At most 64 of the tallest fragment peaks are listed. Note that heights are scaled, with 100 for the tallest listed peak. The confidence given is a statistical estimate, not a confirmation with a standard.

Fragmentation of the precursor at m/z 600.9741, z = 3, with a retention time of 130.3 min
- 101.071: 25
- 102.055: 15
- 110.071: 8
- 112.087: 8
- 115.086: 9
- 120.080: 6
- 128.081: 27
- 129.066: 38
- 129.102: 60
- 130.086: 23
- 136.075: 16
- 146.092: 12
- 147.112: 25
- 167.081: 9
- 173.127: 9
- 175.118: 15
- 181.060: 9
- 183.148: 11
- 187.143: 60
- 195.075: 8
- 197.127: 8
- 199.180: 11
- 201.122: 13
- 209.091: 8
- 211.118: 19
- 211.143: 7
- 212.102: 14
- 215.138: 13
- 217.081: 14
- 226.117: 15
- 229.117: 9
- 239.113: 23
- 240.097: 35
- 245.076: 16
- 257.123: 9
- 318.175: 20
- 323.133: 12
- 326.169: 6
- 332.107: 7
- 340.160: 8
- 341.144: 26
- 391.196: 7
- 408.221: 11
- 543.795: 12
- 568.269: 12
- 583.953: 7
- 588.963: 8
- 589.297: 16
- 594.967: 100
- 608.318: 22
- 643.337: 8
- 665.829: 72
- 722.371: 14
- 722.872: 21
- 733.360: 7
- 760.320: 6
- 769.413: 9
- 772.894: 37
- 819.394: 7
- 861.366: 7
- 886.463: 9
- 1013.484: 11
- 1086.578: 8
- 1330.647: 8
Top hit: QQTIDESLSRPIN[Deamidated]GNK
Reliability: fairly high, 95%
Close rivals: none
Modified residues: deamidation on N13 | Theoretical neutral mass: 1799.9014 Da | Precursor mass error: -0.5 ppm | Backbone bonds with an ion: 9 of 15 | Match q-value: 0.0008 | Organism: Brugia malayi | Neutral mass: 1799.900 Da
Ions assigned:
mz,ion
147.112,y1 +K
318.175,y3 +GN
643.337,y6 +PIN[Deamidated]
886.463,y8 +SR
1086.578,y10 +SL
543.795,y10++
608.318,y11++ +E
1330.647,y12 +D
665.829,y12++
722.371,y13++ +I
772.894,y14++ +T
257.123,b2 +QQ
129.102,y1-H2O
130.086,y1-NH3
239.113,b2-H2O
240.097,b2-NH3
340.160,b3-H2O
341.144,b3-NH3
568.269,b5-H2O
733.360,b13-H2O++
819.394,b15-NH3++
101.071,a1
594.967,precursor-H2O+++
173.127,int SL-CO
183.148,int PI-CO
187.143,int TI-CO
197.127,int TI-H2O
201.122,int SL
211.143,int PI
215.138,int TI
217.081,int ES
229.117,int ID
245.076,int DE
326.169,int PIN[Deamidated]
332.107,int DES
102.055,Imm-E
112.087,Imm-R-NH3
722.872,y13++ 13C

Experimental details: The sample was prepared from Brugia malayi. Recorded for this sample: material: whole worms; time: adult male; treatment: PNGase F deglycosylation in 18O water; extract: total tryptic peptides (no enrichment). enzyme=trypsin. MS used: Q Exactive.